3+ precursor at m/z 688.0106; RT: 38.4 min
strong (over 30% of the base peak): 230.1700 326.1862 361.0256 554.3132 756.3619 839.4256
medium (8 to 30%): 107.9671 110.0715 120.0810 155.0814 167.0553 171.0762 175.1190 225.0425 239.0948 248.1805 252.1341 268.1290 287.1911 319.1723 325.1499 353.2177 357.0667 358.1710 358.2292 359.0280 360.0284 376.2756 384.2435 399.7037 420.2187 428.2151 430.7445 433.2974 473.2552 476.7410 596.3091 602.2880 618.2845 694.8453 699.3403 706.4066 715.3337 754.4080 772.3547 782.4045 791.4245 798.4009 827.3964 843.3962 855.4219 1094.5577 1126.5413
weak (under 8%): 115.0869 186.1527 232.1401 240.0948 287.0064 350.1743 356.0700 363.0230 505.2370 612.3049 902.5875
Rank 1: (+229.16)-GPP(+15.99)GPMGPP(+15.99)GLAGPP(+15.99)GESGR
Probability correct: 60%
Other candidates: nothing close
Measured neutral mass: 2061.010 Da
Peak labels: 175.1190 -> y_1+; 230.1700 -> tag ion; 232.1401 -> y_2+; 268.1290 -> PP(+15.99)G internal; 287.1911 -> b_1+; 319.1723 -> y_3+; 325.1499 -> GPP(+15.99)G internal; 358.1710 -> y_7++; 384.2435 -> b_2+; 505.2370 -> y_5+; 554.3132 -> b_4+; 612.3049 -> y_13++; 618.2845 -> y_6+; 715.3337 -> y_7+; 754.4080 -> a_6+; 772.3547 -> y_8+; 782.4045 -> b_6+; 839.4256 -> b_7+; 843.3962 -> y_9+; 1126.5413 -> y_12+

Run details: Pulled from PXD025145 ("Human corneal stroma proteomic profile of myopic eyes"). Organism: Homo sapiens. Conditions of this sample: run type: fraction series; material: corneal stroma tissue (surgical lenticule); clinical group: myopia; tmt channels: low myopia (3 pools) and high myopia (3 pools); fraction: fraction 11. Proteins were subjected to digestion with trypsin. Instrument: Q Exactive (fragmentation by HCD).